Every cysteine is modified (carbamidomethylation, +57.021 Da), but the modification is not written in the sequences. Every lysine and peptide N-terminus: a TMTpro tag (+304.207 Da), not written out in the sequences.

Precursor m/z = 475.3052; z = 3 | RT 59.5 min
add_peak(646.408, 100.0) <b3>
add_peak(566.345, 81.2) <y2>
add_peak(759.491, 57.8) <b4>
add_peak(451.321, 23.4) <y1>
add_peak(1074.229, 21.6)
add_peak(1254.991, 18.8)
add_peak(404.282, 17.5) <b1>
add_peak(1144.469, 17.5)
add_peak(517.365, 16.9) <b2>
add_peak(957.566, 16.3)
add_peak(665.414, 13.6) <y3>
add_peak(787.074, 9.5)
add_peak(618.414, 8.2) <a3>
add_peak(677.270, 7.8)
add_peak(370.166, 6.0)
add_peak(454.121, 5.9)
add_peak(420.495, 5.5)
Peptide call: VIELVDK - confident, 99%
Mass error: -0.4 ppm
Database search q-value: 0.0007
Source protein: Mitochondrial proton/calcium exchanger protein (LETM1, O95202)
Species: Homo sapiens
Order not shown by the fragments: none

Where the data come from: Organism(s): Homo sapiens. Sample details: run type: fraction series; extract: whole proteome (no phospho-enrichment); tmt channels: vehicle (DMSO) or ALK inhibitor (AL1), monoculture or coculture with fibroblasts, 4 replicates each; fraction: 17. Enzyme: trypsin. Recorded on Q Exactive.